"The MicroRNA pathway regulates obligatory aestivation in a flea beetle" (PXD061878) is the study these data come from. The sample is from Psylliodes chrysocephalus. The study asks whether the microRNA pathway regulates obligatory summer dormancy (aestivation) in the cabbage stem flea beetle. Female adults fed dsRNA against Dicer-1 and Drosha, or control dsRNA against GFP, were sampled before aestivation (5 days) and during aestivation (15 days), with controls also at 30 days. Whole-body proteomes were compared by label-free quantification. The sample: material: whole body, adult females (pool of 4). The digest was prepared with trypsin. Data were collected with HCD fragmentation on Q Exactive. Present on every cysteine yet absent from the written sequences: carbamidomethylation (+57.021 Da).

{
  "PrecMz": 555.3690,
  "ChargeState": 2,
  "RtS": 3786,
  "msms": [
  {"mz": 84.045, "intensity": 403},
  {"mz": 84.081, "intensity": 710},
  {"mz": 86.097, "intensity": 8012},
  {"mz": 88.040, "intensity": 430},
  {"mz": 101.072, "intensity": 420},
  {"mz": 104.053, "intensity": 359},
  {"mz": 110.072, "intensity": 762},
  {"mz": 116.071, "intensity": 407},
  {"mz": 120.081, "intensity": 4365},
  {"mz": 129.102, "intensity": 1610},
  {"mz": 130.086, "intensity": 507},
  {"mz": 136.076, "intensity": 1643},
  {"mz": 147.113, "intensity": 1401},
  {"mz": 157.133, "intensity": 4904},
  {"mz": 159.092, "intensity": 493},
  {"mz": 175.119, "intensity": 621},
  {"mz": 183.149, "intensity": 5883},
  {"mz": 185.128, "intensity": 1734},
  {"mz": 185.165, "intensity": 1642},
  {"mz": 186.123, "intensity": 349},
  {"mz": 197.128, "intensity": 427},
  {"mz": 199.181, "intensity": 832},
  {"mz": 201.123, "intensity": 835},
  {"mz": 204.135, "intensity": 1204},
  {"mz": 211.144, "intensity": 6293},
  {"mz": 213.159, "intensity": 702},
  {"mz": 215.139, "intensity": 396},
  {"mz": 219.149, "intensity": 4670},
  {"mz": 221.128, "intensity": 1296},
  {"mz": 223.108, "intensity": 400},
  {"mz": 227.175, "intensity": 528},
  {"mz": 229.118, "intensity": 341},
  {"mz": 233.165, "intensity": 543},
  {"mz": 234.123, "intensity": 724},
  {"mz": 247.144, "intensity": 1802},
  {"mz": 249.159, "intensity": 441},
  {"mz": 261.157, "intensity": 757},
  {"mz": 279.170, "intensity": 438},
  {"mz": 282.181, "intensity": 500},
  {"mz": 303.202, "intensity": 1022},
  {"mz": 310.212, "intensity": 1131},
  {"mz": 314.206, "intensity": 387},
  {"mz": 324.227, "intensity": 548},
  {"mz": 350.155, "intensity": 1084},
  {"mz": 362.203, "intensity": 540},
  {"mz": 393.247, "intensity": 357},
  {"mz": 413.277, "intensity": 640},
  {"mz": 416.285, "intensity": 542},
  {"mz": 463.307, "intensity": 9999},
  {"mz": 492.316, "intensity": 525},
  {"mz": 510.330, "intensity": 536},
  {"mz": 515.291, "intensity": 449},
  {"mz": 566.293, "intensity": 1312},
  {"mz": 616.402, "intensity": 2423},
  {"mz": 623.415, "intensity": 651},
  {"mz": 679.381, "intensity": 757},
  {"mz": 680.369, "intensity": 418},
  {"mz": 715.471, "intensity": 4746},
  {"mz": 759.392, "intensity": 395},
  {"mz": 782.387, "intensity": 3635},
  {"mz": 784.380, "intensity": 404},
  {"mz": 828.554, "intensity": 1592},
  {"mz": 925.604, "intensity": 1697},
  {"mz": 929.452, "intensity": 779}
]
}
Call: ALPLVTVIVGK [99%]
Modifications: none | Chemical formula: C53H96N12O13 | Calculated mass: 1108.7220 Da | Precursor mass error: +1.3 ppm | Matched intensity: 65% | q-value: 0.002 | From protein: Galactokinase (PSYICH_LOCUS10399, A0A9P0GC15) | Protein positions: 55-65 | Taxon: Psylliodes chrysocephalus | Precursor neutral mass: 1108.723 Da | Residues the ladder does not order: A1-L2, T6-V7
Peak annotations: 463.307 = y9^2, 86.097 = L/I immonium, 211.144 = internal LP, 183.149 = internal LP-CO, 157.133 = a2, 715.471 = y7, 616.402 = y6, 185.128 = b2, 925.604 = y9, 185.165 = internal LV-CO, 129.102 = y1-H2O, 828.554 = y8, 147.113 = y1, 204.135 = y2, 310.212 = internal PLV, 303.202 = y3, 201.123 = internal VT, 84.081 = K-NH3 immonium, 213.159 = internal LV, 623.415 = internal PLVTVI, 413.277 = internal LVTV, 324.227 = internal LPL, 416.285 = y4, 510.330 = internal PLVTV, 130.086 = y1-NH3, 282.181 = b3, 314.206 = internal LVT, 186.123 = y2-H2O